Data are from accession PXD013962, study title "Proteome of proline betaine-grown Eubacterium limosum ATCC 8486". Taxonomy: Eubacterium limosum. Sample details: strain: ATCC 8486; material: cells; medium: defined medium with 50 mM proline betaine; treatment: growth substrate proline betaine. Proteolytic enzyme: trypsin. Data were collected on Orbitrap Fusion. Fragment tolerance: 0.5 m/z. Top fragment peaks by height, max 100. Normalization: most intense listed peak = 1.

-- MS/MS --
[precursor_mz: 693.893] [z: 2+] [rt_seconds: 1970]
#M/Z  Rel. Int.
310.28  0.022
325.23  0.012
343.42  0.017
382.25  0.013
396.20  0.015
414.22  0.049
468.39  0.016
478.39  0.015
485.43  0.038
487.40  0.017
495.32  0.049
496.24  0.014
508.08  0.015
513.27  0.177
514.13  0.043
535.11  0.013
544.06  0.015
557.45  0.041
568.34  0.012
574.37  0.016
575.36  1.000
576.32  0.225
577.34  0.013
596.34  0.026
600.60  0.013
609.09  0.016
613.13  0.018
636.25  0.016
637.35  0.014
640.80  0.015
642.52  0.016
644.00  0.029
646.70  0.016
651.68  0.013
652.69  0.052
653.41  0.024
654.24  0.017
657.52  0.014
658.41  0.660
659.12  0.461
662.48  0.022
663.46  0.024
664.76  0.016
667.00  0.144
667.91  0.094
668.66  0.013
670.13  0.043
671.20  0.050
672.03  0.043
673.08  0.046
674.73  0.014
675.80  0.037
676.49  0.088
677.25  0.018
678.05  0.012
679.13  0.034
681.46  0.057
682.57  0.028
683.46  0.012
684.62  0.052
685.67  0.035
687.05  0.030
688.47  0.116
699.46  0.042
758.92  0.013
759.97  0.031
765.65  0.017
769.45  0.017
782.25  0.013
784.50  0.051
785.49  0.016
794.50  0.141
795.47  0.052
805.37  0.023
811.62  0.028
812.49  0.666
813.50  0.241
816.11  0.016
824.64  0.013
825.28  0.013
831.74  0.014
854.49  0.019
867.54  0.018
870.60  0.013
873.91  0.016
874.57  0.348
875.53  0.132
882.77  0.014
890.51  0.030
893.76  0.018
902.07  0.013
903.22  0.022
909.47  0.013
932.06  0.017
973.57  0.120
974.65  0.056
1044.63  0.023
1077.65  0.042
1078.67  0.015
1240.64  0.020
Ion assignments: 310.28 (y2 +YK), 575.36 (y5 +PPA), 688.47 (y6 +L), 874.57 (y7 +W), 973.57 (y8 +V), 1044.63 (y9 +A), 658.41 (y12²⁺ +GIT), 414.22 (b5), 513.27 (b6 +V), 699.46 (b7 +W), 812.49 (b8 +L), 1077.65 (b11 +PPA), 1240.64 (b12 +Y), 495.32 (b6-H2O), 681.46 (b7-H2O), 794.50 (b8-H2O), 784.50 (a8), 496.24 (b6-H2O iso1), 514.13 (b6 iso1), 576.32 (y5 iso1), 682.57 (b7-H2O iso1), 795.47 (b8-H2O iso1), 813.50 (b8 iso1), 875.53 (y7 iso1), 974.65 (y8 iso1), 1078.67 (b11 iso1)
Top candidate: AGITAVWLPPAYK (99%)
Mods: none
Formula: C68H103N15O16
Calculated monoisotopic mass: 1385.7707 Da
Explained intensity: 66%
Observed mass: 1385.771 Da
Residues whose order the peaks leave open: G2-T4, P9-A11